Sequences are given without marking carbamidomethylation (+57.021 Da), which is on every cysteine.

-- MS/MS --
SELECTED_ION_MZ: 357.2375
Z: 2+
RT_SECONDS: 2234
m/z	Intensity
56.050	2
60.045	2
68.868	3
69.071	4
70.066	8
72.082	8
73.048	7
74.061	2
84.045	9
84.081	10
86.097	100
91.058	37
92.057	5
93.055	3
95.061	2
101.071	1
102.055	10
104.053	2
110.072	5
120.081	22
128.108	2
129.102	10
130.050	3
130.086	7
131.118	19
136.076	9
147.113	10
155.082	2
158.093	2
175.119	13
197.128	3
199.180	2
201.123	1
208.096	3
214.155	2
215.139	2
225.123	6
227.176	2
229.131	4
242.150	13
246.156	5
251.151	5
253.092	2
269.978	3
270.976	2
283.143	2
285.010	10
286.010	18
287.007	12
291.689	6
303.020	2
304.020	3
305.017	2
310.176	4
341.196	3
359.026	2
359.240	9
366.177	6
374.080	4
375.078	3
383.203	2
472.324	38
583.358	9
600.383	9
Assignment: LGALLAR (fairly confident, 95%)
Chemical formula: C32H60N10O8
Monoisotopic mass: 712.4596 Da
Explained intensity: 39%
Bond coverage: 5 of 6
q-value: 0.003
Stretches of unproven order: G2-A3
Interpreted peaks:
mz,ion
86.10,immonium L/I
472.32,y4
175.12,y1
242.15,b3
583.36,y6-NH3
600.38,y6
359.24,y3
246.16,y2
229.13,y2-NH3
158.09,y1-NH3
214.16,a3

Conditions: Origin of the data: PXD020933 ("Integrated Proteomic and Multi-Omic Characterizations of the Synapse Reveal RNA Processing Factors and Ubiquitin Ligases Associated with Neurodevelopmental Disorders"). The study covers Homo sapiens and Mus musculus. The peptides result from digestion with trypsin. The measurements used Q Exactive as the mass spectrometer and HCD for fragmentation.